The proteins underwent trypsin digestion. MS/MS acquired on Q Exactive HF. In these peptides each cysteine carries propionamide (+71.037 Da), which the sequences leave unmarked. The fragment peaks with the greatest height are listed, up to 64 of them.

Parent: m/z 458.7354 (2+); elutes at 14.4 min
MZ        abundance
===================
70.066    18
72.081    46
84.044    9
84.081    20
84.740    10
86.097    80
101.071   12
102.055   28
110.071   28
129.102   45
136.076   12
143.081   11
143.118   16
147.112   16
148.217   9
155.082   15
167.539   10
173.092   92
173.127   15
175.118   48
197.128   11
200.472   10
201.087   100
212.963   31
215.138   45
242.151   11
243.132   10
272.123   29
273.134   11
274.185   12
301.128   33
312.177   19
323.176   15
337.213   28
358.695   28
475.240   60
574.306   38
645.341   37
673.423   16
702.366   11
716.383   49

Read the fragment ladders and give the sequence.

The neutral mass is 915.456 Da for the 2+ precursor at m/z 458.7354.

From a start of water plus a proton (19.018), the y ions read from the C-terminal end:
y1 175.118: +156.100 = R
y2 312.177: +137.059 = H
y3 475.240: +163.063 = Y
y4 574.306: +99.066 = V
y5 645.341: +71.035 = A
y6 716.383: +71.042 = A
Beyond the last y ion, up to the whole peptide (MH+): 200.08 = a gap (could be A + E, in either order)

b fragments, read from the N-terminus, starting with one proton (1.007):
b2 201.087: +200.080 = a gap (could be A + E, in either order)
b3 272.123: +71.036 = A

These singly charged ions give only part of the sequence: {200.080}AAVYHR.

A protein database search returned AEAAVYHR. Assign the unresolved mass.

AE accounts for the 200.080 gap (calc. 200.080).
Peptide mass: 915.456 Da (calculated).

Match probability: 99%
Fragment matches:
72.08	V immonium
84.04	E-H2O immonium
102.06	E immonium
110.07	H immonium
136.08	Y immonium
143.08	internal-AA
173.09	a2
175.12	y1
201.09	b2
242.15	internal-AAV
272.12	b3
273.13	internal-YH-CO
301.13	internal-YH
312.18	y2
323.18	y5^2
358.70	y6^2
475.24	y3
574.31	y4
645.34	y5
716.38	y6